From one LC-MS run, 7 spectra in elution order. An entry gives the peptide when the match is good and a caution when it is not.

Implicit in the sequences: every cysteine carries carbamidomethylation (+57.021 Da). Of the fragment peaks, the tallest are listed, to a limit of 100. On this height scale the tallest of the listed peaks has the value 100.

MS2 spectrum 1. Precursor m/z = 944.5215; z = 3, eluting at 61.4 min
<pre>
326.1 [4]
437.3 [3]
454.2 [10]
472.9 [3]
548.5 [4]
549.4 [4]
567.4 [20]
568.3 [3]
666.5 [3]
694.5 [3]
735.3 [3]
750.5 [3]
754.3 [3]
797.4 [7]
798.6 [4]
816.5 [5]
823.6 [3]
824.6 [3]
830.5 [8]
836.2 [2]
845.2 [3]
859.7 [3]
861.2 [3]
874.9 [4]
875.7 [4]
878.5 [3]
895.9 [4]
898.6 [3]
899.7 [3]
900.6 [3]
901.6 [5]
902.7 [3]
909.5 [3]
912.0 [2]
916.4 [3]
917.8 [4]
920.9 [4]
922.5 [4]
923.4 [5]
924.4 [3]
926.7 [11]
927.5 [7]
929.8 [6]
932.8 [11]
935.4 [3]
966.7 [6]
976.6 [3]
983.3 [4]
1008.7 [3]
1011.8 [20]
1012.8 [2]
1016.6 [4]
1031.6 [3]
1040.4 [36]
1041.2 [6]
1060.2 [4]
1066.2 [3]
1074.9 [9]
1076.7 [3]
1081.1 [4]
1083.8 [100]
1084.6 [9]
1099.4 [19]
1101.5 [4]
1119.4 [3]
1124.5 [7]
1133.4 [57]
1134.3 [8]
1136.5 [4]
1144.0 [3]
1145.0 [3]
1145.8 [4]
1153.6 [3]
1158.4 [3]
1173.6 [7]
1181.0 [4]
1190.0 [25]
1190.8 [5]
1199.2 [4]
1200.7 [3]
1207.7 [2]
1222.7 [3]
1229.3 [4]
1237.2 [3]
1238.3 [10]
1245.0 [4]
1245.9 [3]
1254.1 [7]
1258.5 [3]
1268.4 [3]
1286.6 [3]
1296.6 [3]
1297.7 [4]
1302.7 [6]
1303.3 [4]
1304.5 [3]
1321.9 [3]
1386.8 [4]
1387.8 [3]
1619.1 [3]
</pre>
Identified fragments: y(17)(2+) at 932.8 | y(19)(2+) +GT at 1011.8 | y(20)(2+) +G at 1040.4 | y(21)(2+) +S at 1083.8 | y(22)(2+) +V at 1133.4 | y(23)(2+) +L at 1190.0 | b(3) +[+26.0157]-EGI at 326.1 | b(4) +Q at 454.2 | b(5) +L at 567.4 | b(6) +V at 666.5 | y(9)-H2O at 926.7 | y(21)-H2O(2+) at 1074.9 | b(5)-H2O at 549.4 | b(5) iso1 at 568.3 | y(9)-H2O iso1 at 927.5
Possible peptides:
#1 [+26.0157]-EGIQLVSGGTDNHLILVDLRSLGLTGK, 40%

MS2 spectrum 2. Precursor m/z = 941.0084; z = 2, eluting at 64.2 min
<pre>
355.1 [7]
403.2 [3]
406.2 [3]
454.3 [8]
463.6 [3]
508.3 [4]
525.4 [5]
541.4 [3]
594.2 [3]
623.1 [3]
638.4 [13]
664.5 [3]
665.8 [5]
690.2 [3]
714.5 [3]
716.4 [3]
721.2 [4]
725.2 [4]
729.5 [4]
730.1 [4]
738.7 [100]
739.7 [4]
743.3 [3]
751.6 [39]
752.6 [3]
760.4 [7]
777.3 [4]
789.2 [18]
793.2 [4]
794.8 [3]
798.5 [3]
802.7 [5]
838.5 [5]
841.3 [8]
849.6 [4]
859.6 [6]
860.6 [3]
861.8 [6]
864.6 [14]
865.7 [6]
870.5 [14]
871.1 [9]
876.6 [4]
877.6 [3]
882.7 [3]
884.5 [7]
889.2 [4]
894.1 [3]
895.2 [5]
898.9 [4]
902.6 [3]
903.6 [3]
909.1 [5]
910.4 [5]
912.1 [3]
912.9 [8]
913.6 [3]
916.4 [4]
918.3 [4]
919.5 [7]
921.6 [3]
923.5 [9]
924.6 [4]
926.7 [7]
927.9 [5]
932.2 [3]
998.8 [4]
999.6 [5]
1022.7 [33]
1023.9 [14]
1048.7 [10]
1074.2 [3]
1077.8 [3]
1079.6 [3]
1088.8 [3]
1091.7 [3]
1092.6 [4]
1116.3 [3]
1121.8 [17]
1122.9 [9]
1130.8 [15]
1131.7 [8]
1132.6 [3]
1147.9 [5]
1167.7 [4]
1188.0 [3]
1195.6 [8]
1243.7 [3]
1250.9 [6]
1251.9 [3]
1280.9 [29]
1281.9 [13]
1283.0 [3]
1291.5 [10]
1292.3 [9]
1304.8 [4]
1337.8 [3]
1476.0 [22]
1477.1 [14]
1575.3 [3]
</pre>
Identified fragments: y(4) at 525.4 | y(5) +L at 638.4 | y(6) +I at 751.6 | y(7) +I at 864.6 | y(9) +SA at 1022.7 | y(10) +V at 1121.8 | y(11) +E at 1250.9 | y(13) +PQ at 1476.0 | y(13)(2+) at 738.7 | y(14)(2+) +T at 789.2 | y(15)(2+) +Y at 870.5 | b(3) +[+26.0157]-DYT at 406.2 | b(6) +PQE at 760.4 | b(7) +V at 859.6 | b(10) +SAI at 1130.8 | b(11) +I at 1243.7 | b(7)-H2O at 841.3 | b(9)-H2O at 999.6 | y(6) iso1 at 752.6 | b(7) iso1 at 860.6 | y(7) iso1 at 865.7 | y(9) iso1 at 1023.9 | y(10) iso1 at 1122.9 | b(10) iso1 at 1131.7 | y(11) iso1 at 1251.9 | y(13) iso1 at 1477.1
Possible peptides:
#1 [+26.0157]-DYTPQEVSAIILQHLK, 85%
Mods: an acetaldehyde adduct on the N-terminus
Residues the ladder does not order: P4-Q5, S8-A9, Q13-K16

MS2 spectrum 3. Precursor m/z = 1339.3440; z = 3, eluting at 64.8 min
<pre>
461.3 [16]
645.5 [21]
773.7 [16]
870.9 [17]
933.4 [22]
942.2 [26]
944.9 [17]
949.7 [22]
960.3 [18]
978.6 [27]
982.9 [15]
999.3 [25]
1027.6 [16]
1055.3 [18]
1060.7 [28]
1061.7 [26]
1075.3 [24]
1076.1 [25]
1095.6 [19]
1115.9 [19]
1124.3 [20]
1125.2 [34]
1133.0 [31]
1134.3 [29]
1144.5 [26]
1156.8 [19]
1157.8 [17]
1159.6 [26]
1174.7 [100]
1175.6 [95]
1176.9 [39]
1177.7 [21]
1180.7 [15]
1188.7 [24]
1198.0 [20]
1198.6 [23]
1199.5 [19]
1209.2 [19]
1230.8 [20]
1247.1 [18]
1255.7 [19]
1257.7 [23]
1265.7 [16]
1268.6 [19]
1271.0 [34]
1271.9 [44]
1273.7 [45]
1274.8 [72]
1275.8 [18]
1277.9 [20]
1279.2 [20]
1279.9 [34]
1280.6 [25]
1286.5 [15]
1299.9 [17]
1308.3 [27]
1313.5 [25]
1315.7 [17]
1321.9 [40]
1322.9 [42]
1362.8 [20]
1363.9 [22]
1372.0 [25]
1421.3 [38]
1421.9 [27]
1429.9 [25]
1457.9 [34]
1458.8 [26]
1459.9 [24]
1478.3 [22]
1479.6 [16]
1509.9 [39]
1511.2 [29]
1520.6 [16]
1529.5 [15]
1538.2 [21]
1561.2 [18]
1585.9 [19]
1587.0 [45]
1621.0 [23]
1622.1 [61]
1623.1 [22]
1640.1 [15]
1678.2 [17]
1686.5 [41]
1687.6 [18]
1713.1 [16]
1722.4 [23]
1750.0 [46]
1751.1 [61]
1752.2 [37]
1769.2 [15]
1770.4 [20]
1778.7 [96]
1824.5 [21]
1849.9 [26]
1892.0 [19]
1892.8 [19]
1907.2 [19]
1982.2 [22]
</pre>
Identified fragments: y(4) at 461.3 | y(6) +AL at 645.5 | y(7) +Q at 773.7 | y(10) +TDA at 1060.7 | y(11) +N at 1174.7 | y(12) +V at 1273.7 | y(14) +IA at 1457.9 | y(16) +EY at 1750.0 | y(27)(2+) at 1511.2 | y(28)(2+) +V at 1561.2 | y(35)(2+) at 1824.5 | b(14) at 1265.7 | b(16) +MI at 1509.9 | b(19)(2+) +EN[+0.9840]E at 942.2 | b(20) +V at 1982.2 | b(24)(2+) at 1198.6 | b(28)(2+) at 1421.9 | b(30)(2+) +NT at 1529.5 | b(31)(2+) +D at 1587.0 | b(33)(2+) +AQ at 1686.5 | b(35)(2+) +AL at 1778.7 | b(37)(2+) +NL at 1892.0 | y(12)-H2O at 1255.7 | b(12)-NH3 at 978.6 | b(23)-H2O(2+) at 1125.2 | b(34)-H2O(2+) at 1713.1 | y(14) iso1 at 1458.8 | y(16) iso1 at 1751.1
Possible peptides:
#1 VIGVGGGGNNAVNRMIEN[+0.9840]EVQ[+0.9840]GVEYIAVNTDAQALNLSK, 15%
#2 VIGVGGGGNNAVNRMIEN[+0.9840]EVQGVEYIAVN[+0.9840]TDAQALNLSK, 10%
#3 VIGVGGGGNNAVNRMIEN[+0.9840]EVQGVEYIAVNTDAQ[+0.9840]ALNLSK, 10%
#4 VIGVGGGGNNAVN[+0.9840]R[+0.9840]MIENEVQGVEYIAVNTDAQALNLSK, 5%

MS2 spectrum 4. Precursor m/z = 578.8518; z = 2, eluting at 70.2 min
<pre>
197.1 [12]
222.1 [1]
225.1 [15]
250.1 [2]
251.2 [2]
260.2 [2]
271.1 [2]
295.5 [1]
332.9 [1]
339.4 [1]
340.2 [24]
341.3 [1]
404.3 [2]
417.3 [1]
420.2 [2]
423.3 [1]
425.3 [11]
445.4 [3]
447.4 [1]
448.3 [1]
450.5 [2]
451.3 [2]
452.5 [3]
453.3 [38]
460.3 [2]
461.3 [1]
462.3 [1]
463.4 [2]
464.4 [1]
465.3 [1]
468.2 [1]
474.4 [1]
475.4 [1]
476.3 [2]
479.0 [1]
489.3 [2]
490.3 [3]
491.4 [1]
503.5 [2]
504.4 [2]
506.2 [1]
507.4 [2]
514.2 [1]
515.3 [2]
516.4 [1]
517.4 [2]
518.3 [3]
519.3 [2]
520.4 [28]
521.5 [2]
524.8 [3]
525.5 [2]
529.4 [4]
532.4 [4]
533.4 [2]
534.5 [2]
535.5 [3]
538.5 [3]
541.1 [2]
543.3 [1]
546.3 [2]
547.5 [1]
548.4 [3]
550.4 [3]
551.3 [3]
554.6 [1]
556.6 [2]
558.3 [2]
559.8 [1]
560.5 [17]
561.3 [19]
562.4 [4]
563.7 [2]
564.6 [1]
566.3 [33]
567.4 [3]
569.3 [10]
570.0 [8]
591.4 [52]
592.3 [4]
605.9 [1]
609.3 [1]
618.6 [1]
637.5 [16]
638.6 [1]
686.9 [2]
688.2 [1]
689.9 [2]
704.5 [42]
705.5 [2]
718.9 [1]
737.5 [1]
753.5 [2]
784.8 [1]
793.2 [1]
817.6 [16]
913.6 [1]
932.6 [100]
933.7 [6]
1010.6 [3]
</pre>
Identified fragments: y(4) at 520.4 | y(5) +A at 591.4 | y(6) +L at 704.5 | y(7) +L at 817.6 | y(8) +D at 932.6 | b(2) +[+26.0157]-VV at 225.1 | b(3) +D at 340.2 | b(4) +L at 453.3 | b(5) +L at 566.3 | b(6) +A at 637.5 | b(9) +PYI at 1010.6 | b(5)-H2O at 548.4 | a(2) at 197.1 | a(4) at 425.3 | precursor-H2O(2+) at 570.0 | y(4) iso1 at 521.5 | b(5) iso1 at 567.4 | y(5) iso1 at 592.3 | b(6) iso1 at 638.6 | y(6) iso1 at 705.5 | y(8) iso1 at 933.7
Possible peptides:
#1 [+26.0157]-VVDLLAPYIK, 85%
Mods: an acetaldehyde adduct on the N-terminus
Residues the ladder does not order: V1-V2, P7-I9

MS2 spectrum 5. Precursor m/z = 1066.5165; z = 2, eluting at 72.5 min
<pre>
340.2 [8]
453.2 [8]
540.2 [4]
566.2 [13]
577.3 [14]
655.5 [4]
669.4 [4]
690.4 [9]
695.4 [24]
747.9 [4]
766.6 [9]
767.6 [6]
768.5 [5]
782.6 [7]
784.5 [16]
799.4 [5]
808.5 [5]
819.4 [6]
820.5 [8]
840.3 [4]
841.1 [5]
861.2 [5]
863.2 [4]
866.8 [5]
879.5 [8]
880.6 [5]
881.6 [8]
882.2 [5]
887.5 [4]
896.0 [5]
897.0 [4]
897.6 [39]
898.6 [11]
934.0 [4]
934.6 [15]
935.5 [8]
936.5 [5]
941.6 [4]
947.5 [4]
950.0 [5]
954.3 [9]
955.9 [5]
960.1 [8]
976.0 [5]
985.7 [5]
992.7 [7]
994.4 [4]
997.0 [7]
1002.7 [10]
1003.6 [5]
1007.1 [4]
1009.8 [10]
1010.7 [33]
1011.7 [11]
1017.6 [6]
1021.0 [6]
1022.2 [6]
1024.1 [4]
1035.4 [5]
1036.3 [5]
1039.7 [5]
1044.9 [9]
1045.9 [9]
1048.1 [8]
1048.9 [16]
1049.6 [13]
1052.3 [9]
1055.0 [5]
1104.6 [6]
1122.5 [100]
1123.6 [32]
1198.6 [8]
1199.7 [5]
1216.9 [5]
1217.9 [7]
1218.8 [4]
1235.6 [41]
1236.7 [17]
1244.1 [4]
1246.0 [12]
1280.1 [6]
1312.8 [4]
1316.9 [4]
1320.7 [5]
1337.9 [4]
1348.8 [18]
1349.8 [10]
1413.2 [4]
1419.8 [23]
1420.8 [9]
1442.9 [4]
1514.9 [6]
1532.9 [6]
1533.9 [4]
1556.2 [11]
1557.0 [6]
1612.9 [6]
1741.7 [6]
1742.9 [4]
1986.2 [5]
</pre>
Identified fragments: y(5) at 577.3 | y(6) +L at 690.4 | y(7) +E at 819.4 | y(8) +D at 934.6 | y(10) +GM at 1122.5 | y(11) +L at 1235.6 | y(12) +I at 1348.8 | y(13) +A at 1419.8 | y(14) +I at 1532.9 | b(7) at 784.5 | b(8) +I at 897.6 | b(9) +L at 1010.7 | b(11) +GM at 1198.6 | b(13) +DE at 1442.9 | b(15) +LG at 1612.9 | y(10)-H2O at 1104.6 | y(14)-H2O at 1514.9 | b(6)-H2O at 695.4 | b(7)-H2O at 766.6 | b(8)-H2O at 879.5 | b(9)-H2O at 992.7 | a(10) at 1039.7 | b(8) iso1 at 898.6 | y(8) iso1 at 935.5 | b(9) iso1 at 1011.7 | y(10) iso1 at 1123.6 | b(11) iso1 at 1199.7 | y(11) iso1 at 1236.7 | y(12) iso1 at 1349.8 | y(13) iso1 at 1420.8 | y(14) iso1 at 1533.9
Possible peptides:
#1 ELQ[+0.9840]DIIAILGMDELGEEDK, 80%

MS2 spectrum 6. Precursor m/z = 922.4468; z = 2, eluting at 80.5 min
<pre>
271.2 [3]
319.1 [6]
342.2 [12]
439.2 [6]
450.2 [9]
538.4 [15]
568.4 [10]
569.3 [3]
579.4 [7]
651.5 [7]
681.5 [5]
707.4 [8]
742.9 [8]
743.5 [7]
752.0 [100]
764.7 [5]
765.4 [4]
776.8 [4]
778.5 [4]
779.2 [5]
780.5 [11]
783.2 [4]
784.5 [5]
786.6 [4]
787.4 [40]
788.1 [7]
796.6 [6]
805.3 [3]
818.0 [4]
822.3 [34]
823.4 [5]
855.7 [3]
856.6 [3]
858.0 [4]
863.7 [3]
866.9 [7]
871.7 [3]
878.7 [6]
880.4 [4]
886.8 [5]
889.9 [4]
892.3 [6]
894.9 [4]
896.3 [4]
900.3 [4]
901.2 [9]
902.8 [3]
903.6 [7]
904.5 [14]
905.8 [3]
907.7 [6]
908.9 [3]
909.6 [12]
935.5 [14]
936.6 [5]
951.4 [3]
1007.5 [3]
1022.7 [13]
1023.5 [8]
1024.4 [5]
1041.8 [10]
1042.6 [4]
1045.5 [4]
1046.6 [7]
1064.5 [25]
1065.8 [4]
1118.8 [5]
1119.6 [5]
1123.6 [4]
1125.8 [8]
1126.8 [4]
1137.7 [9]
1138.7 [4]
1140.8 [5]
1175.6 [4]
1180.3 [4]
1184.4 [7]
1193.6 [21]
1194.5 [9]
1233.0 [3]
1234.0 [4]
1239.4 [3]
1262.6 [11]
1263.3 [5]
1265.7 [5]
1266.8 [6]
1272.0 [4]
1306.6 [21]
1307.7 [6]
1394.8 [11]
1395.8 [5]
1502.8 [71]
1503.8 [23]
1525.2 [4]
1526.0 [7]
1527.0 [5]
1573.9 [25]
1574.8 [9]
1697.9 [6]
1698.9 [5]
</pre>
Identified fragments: y(3) +GDK at 319.1 | y(4) +M at 450.2 | y(5) +E at 579.4 | y(6) +Q at 707.4 | y(7) +D at 822.3 | y(8) +L at 935.5 | y(9) +E at 1064.5 | y(10) +E at 1193.6 | y(11) +L at 1306.6 | y(13) +PV at 1502.8 | y(13)(2+) at 752.0 | y(14) +A at 1573.9 | y(14)(2+) at 787.4 | b(2) +[+26.0157]-MI at 271.2 | b(3) +A at 342.2 | b(5) +PV at 538.4 | b(6) +L at 651.5 | b(7) +E at 780.5 | b(8) +E at 909.6 | b(9) +L at 1022.7 | b(10) +D at 1137.7 | b(11) +Q at 1265.7 | b(12) +E at 1394.8 | b(15) +MGD at 1697.9 | y(9)-H2O at 1046.6 | y(10)-H2O at 1175.6 | y(7) iso1 at 823.4 | y(8) iso1 at 936.6 | b(9) iso1 at 1023.5 | b(10) iso1 at 1138.7 | y(10) iso1 at 1194.5 | y(11) iso1 at 1307.7 | b(12) iso1 at 1395.8 | y(13) iso1 at 1503.8 | y(14) iso1 at 1574.8 | b(15) iso1 at 1698.9
Possible peptides:
#1 [+26.0157]-MIAPVLEELDQEMGDK, 90%
Mods: an acetaldehyde adduct on the N-terminus
Residues the ladder does not order: M1-I2, P4-V5, G14-D15

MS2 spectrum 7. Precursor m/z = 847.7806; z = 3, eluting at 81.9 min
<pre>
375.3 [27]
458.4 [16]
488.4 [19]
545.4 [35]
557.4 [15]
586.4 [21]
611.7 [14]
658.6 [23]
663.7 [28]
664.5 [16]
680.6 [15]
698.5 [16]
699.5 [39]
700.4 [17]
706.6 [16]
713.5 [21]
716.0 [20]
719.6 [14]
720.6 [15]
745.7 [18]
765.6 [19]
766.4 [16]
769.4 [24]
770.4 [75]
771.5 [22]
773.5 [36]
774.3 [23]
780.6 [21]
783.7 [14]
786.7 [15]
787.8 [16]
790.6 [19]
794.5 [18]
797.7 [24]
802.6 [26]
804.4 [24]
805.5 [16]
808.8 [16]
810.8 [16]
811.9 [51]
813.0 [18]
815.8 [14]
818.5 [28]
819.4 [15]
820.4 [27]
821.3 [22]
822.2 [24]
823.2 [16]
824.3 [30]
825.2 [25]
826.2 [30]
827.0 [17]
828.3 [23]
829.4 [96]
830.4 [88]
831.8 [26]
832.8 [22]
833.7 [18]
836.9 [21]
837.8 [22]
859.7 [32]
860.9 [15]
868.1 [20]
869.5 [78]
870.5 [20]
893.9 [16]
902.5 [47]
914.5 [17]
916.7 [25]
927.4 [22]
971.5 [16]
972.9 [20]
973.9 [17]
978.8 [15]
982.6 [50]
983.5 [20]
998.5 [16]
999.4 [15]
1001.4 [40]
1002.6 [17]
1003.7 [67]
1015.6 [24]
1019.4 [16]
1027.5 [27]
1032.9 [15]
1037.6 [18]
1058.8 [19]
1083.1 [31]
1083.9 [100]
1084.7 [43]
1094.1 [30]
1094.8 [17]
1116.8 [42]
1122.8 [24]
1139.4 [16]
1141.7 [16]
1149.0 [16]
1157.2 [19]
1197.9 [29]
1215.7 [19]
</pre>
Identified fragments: y(3) +DLK at 375.3 | y(4) +L at 488.4 | y(5) +G at 545.4 | y(6) +L at 658.6 | y(7) +D at 773.5 | y(8) +E at 902.5 | y(9) +T at 1003.7 | y(10) +I at 1116.8 | y(11) +V at 1215.7 | y(15)(2+) at 780.6 | y(19)(2+) at 978.8 | y(22)(2+) +LED at 1157.2 | b(5) at 586.4 | b(6) +I at 699.5 | b(8) +AV at 869.5 | b(9) +L at 982.6 | b(14)(2+) at 713.5 | b(22)(2+) at 1141.7 | b(7) or b(15)(2+) at 770.4 | b(10) or b(21)(2+) at 1083.9 | b(6) iso1 at 700.4 | y(7) iso1 at 774.3 | b(8) iso1 at 870.5 | b(9) iso1 at 983.5
Possible peptides:
#1 [+26.0157]-AMLEDIAVLTGGEVITEDLGLDLK, 85%
Mods: an acetaldehyde adduct on the N-terminus
Residues the ladder does not order: A1-M2, L3-D5, A7-V8, T10-E13, L23-K24

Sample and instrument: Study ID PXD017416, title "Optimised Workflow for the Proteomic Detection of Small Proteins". This sample is of Bacillus subtilis subsp. subtilis str. 168 origin. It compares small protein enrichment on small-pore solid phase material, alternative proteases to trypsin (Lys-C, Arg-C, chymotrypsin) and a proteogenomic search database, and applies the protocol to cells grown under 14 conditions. The sample: strain: 168 trp+; material: cells (intracellular proteins); extract: Lys-C digest; method: LTQ Orbitrap Elite, CID. Proteins were subjected to digestion with trypsin. MS2 fragmentation method: CID. The fragment scans are low resolution (about ±0.5 m/z).